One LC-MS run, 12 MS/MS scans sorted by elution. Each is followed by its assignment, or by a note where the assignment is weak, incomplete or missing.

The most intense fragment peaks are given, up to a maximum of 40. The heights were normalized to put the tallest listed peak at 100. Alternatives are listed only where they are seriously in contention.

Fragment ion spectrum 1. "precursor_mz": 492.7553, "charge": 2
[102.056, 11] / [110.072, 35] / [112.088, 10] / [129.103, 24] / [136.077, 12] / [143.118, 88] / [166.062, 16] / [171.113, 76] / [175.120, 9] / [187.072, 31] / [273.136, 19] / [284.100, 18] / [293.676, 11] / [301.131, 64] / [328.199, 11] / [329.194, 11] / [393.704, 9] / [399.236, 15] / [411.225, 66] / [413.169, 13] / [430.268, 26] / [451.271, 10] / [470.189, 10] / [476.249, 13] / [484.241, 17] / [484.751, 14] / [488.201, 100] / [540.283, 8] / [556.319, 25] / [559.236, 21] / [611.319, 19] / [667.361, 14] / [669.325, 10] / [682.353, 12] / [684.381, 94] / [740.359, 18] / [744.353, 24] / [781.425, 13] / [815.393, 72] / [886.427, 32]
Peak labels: 175.12: y1, 329.19: y3, 556.32: y5, 684.38: y6, 411.23: y7++, 301.13: b2, 667.36: y6-NH3, 273.14: a2, 484.24: precursor-NH3++, 110.07: H immonium, 112.09: R-NH3 immonium, 136.08: Y immonium
Putative peptide: YHQNLGPR
Estimated confidence: 0.99
Alternative assignments: none close
Mods: none
Explained intensity: 34%
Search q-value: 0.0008
Order not fixed by the main ion series: N4-L5, G6-P7

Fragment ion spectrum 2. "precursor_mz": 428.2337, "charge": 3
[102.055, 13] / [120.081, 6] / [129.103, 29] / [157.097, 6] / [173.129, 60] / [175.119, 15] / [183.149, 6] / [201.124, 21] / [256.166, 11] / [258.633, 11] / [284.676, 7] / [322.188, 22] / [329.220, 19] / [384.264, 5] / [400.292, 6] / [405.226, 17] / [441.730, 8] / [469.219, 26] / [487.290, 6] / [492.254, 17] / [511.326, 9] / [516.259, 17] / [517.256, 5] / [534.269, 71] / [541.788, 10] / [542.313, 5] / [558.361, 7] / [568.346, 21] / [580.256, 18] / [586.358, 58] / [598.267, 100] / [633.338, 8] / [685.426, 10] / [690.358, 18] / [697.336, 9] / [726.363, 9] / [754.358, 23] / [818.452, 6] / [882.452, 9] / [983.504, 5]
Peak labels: 175.12: y1, 322.19: y2, 469.22: y3, 598.27: y4, 697.34: y5, 754.36: y6, 329.22: b3, 586.36: b6, 685.43: b7, 405.23: y3-CH4SO, 534.27: y4-CH4SO, 580.26: y4-H2O, 633.34: y5-CH4SO, 690.36: y6-CH4SO, 511.33: b5-H2O, 256.17: b5-H2O++, 568.35: b6-H2O, 284.68: b6-H2O++, 558.36: a6, 129.10: internal-GV-CO, 157.10: internal-GV, 173.13: internal-TV-CO, 201.12: internal-TV, 102.06: E immonium, 120.08: F immonium
Putative peptide: KTVVTGVEM(+15.99)FR
Estimated confidence: 0.90
Alternative assignments: none close
Mods: oxidation on M9
Explained intensity: 83%
Order not fixed by the main ion series: K1-V3, V4-T5

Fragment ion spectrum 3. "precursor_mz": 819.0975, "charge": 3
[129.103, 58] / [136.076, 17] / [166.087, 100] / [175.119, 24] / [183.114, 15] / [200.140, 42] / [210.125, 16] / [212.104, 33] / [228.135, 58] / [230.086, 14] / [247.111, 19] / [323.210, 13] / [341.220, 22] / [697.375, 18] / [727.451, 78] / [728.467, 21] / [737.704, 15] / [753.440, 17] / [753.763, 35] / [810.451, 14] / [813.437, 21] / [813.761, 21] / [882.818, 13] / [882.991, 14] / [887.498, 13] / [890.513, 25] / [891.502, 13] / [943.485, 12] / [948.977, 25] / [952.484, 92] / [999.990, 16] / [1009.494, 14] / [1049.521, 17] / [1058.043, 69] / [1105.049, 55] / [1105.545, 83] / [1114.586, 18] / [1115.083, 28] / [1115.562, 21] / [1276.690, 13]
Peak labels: 175.12: y1, 727.45: y7, 890.51: y8, 1276.69: y11, 952.48: y16++, 1009.49: y17++, 1058.04: y18++, 1114.59: y19++, 228.14: b2, 341.22: b3, 943.49: y16-H2O++, 1049.52: y18-NH3++, 210.13: b2-H2O, 323.21: b3-H2O, 200.14: a2, 212.10: internal-PN, 136.08: Y immonium, 1115.08: y19++ 13C
Putative peptide: QVLPNPW(+15.99)DNVEEKYPVGSIVR
Estimated confidence: 0.35
Alternative assignments: none close

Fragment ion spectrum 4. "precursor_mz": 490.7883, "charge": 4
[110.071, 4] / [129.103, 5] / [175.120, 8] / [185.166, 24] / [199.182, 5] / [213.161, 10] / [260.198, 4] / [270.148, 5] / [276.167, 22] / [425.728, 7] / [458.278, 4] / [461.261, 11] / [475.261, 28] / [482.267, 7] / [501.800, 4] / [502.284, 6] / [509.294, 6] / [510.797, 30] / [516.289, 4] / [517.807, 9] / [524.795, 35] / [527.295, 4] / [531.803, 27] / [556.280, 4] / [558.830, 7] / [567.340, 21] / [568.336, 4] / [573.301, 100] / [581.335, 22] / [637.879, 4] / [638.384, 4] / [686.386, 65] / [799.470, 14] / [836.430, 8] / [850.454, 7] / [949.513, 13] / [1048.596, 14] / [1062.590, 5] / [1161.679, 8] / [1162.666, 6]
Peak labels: 175.12: y1, 276.17: y2, 458.28: y4, 573.30: y5, 686.39: y6, 799.47: y7, 213.16: b2, 850.45: b7, 425.73: b7++, 949.51: b8, 475.26: b8++, 524.80: b9++, 1161.68: b10, 581.34: b10++, 637.88: b11++, 556.28: y5-NH3, 185.17: a2, 110.07: H immonium, 638.38: b11++ 13C
Putative peptide: LVEHKQDVVILLDS(-18.01)ITR
Estimated confidence: 0.75
Alternative assignments: LVEHKQDVVILLDSIT(-18.01)R [0.10]; LVEHKQDVVILLD(-18.01)SITR [0.05]
The peaks do not settle the modification site.

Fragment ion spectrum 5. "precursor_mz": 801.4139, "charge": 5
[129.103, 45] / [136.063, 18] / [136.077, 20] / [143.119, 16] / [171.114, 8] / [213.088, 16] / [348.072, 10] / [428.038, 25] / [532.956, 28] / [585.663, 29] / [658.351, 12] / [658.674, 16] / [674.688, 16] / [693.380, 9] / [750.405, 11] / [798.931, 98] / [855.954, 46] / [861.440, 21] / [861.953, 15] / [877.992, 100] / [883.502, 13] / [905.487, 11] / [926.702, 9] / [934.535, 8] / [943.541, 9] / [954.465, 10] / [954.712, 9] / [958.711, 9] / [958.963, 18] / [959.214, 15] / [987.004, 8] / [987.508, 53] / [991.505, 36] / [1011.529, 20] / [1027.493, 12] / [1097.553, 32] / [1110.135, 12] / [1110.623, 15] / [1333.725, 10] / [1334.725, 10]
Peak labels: 693.38: y10++, 750.41: y11++, 798.93: y12++, 532.96: y12+++, 855.95: y13++, 905.49: y14++, 1011.53: y16++, 674.69: y16+++, 991.51: b17++, 1097.55: b19++, 213.09: internal-PD, 136.08: Y immonium
Putative peptide: VLKPLDTFEQYKGMTTD(+14.02)PDVNPNYIRPKQFMFR
Estimated confidence: 0.15
Alternative assignments: VLKPLD(+14.02)TFEQYKGMTTDPDVNPNYIRPKQFMFR [0.10]; VLKPLDTFEQYK(+14.02)GMTTDPDVNPNYIRPKQFMFR [0.05]
The peaks do not settle the modification site.

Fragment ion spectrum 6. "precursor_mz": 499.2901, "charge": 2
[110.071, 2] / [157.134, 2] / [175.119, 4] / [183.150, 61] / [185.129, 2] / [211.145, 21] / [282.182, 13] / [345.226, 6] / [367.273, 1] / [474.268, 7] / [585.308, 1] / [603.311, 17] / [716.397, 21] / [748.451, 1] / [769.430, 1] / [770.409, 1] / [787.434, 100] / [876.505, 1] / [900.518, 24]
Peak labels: 175.12: y1, 345.23: y3, 474.27: y4, 603.31: y5, 716.40: y6, 787.43: y7, 900.52: y8, 211.15: b2, 282.18: b3, 769.43: y7-H2O, 770.41: y7-NH3, 183.15: a2, 157.13: internal-IA-CO, 185.13: internal-IA
Putative peptide: PIAIEEGLR
Estimated confidence: 0.85
Alternative assignments: PLALEEVAR [0.10]
Different peptides fit this precursor.
Mods: none
Explained intensity: 98%
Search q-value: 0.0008
Order not fixed by the main ion series: G7-L8

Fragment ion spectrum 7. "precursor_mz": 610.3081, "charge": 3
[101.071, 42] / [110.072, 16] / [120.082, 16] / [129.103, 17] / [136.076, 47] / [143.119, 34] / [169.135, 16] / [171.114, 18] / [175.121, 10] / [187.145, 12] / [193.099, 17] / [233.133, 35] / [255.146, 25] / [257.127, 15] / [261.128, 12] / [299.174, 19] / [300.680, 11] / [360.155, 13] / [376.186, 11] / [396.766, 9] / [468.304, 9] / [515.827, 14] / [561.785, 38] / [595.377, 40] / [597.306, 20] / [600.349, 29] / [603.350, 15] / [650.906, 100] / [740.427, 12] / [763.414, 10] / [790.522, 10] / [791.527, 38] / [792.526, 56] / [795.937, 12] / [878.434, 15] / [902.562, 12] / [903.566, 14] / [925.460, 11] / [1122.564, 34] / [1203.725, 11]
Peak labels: 175.12: y1, 600.35: y5, 300.68: y5++, 763.41: y6, 878.43: y7, 1122.56: y9, 561.79: y9++, 597.31: y10++, 261.13: b2, 233.13: a2, 360.16: internal-PFN(+0.98), 376.19: internal-LFD, 120.08: F immonium, 136.08: Y immonium
Putative peptide: M(+15.99)LFDLAPFN(+0.98)YPEKAR
Estimated confidence: 0.99
Alternative assignments: none close
Mods: oxidation on M1 and deamidation on N9
Explained intensity: 34%
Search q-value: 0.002
Order not fixed by the main ion series: M1-L2, F3-L5, P7-F8, P11-A14

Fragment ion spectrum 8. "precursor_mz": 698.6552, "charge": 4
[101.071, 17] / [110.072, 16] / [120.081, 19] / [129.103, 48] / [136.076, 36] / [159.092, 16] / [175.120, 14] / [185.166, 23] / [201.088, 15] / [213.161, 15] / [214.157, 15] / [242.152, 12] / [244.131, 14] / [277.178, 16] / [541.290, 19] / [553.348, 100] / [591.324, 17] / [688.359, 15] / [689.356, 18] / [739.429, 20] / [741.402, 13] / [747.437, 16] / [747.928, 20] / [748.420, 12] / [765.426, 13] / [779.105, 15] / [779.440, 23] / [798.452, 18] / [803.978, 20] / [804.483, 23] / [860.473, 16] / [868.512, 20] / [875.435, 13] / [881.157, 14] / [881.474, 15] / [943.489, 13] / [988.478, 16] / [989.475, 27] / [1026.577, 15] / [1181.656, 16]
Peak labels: 175.12: y1, 553.35: y5, 277.18: y5++, 739.43: y6, 1181.66: y10, 591.32: y10++, 747.44: y13++, 803.98: y14++, 213.16: b2, 943.49: b8, 1026.58: b18++, 779.11: b20+++, 185.17: a2, 214.16: internal-LQ-CO, 242.15: internal-LQ, 244.13: internal-DK, 101.07: Q immonium, 120.08: F immonium, 159.09: W immonium, 779.44: b20+++ 13C, 804.48: y14++ 13C
Putative peptide: LVDKPFQDLQLALKEGQKWPALPR picked at isotope +1
Estimated confidence: 0.90
Alternative assignments: none close
Mods: none
Explained intensity: 55%
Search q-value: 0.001
Order not fixed by the main ion series: L1-V2, D3-D8, L9-Q10, A12-K14, E15-K18, A21-P23

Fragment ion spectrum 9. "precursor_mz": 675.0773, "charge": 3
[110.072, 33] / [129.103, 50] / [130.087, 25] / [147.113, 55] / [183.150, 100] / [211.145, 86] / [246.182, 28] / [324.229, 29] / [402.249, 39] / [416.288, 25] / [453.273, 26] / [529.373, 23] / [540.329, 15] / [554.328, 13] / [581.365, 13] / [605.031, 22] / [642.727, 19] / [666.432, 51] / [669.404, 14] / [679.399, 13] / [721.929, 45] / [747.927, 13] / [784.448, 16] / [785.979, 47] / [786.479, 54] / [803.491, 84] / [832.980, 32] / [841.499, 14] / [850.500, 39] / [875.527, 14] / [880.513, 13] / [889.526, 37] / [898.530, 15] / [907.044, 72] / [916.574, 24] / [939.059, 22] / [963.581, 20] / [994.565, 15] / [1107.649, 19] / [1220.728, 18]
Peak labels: 147.11: y1, 246.18: y2, 416.29: y4, 529.37: y5, 666.43: y6, 803.49: y7, 402.25: y7++, 916.57: y8, 721.93: y13++, 785.98: y14++, 850.50: y15++, 907.04: y16++, 605.03: y16+++, 963.58: y17++, 642.73: y17+++, 211.15: b2, 324.23: b3, 453.27: b4, 581.37: b5, 880.51: b8, 994.57: b9, 1107.65: b10, 554.33: b10++, 1220.73: b11, 679.40: b12++, 747.93: b13++, 832.98: b15++, 889.53: b16++, 939.06: b17++, 129.10: y1-H2O, 130.09: y1-NH3, 841.50: y15-H2O++, 898.53: y16-NH3++, 183.15: a2, 669.40: precursor-NH3+++, 110.07: H immonium, 786.48: y14++ 13C
Putative peptide: PLLEKGIENLIHHIGIVK
Estimated confidence: 0.99
Alternative assignments: none close
Mods: none
Explained intensity: 97%
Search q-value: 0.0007
Order not fixed by the main ion series: G6-E8

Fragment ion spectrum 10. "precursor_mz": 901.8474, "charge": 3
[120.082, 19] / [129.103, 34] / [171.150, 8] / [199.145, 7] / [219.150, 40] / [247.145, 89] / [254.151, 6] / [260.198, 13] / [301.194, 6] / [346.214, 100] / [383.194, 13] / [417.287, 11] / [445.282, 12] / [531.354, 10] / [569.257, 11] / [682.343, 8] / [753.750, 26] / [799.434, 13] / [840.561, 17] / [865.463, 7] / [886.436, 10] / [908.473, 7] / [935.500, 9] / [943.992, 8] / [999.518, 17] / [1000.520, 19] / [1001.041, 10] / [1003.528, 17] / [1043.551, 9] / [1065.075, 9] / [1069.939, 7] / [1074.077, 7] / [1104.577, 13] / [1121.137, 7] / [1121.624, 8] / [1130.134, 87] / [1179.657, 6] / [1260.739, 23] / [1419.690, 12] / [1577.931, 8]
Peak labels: 260.20: y2, 531.35: y5, 840.56: y8, 1260.74: y12, 1577.93: y15, 1130.13: y22++, 1179.66: y23++, 247.15: b2, 346.21: b3, 445.28: b4, 1121.14: y22-H2O++, 1121.62: y22-NH3++, 219.15: a2, 417.29: a4, 171.15: internal-VV-CO, 199.15: internal-VV, 254.15: internal-VPG, 383.19: internal-PGVE, 569.26: internal-PGVEGE, 120.08: F immonium
Putative peptide: FVVVPGVEGELGFLPDHAPLVSALKI
Estimated confidence: 0.90
Alternative assignments: none close
Mods: none
Explained intensity: 67%
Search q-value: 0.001
Order not fixed by the main ion series: F1-V2, P5-L11, G12-L14, P15-A18, P19-V21, S22-L24, K25-I26

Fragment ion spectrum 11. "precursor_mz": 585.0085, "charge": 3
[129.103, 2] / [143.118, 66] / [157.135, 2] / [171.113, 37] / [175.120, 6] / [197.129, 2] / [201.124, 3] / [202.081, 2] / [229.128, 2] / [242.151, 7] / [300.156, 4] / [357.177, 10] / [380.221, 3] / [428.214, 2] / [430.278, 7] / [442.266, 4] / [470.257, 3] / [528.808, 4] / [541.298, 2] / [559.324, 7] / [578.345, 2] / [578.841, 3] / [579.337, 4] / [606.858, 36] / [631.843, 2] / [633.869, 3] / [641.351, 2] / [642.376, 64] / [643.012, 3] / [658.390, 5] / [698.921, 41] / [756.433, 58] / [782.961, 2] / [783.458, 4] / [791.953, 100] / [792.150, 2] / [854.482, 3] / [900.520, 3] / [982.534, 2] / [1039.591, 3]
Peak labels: 175.12: y1, 430.28: y4, 559.32: y5, 528.81: y9++, 578.35: y10++, 606.86: y11++, 642.38: y12++, 698.92: y13++, 756.43: y14++, 791.95: y15++, 171.11: b2, 242.15: b3, 357.18: b4, 470.26: b5, 541.30: b6, 229.13: y2-NH3, 1039.59: y9-NH3, 633.87: y12-NH3++, 143.12: a2, 442.27: a5, 579.34: precursor-NH3+++, 300.16: internal-LAD, 578.84: y10++ 13C
Putative peptide: GLADIAGVR(+14.02)E(+14.02)LAEALAR
Estimated confidence: 0.50
Alternative assignments: GLADIAGVRE(+14.02)LAE(+14.02)ALAR [0.20]
The peaks do not settle the modification site.

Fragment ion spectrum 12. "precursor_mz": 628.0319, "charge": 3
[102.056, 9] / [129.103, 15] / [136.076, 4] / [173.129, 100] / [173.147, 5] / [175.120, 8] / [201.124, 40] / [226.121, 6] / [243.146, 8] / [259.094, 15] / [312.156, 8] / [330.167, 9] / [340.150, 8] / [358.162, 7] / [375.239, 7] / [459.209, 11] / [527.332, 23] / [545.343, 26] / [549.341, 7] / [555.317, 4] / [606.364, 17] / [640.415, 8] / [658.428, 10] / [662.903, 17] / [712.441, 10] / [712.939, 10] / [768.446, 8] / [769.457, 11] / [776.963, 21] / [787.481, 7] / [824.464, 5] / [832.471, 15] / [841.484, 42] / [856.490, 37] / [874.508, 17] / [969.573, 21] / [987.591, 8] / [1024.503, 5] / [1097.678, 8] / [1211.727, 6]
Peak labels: none made
Putative peptide: none found

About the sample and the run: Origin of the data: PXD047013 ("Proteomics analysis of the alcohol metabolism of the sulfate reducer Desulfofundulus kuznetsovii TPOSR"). The analysed material came from Desulfofundulus sp. TPOSR. The sample: strain: TPOSR (DSM 110707); genome: GCF_011393055.1; material: cells; treatment: lactate (20 mM) as electron donor; time: mid-exponential phase. Proteins were proteolysed with trypsin. Acquired on Orbitrap Exploris 480 with HCD.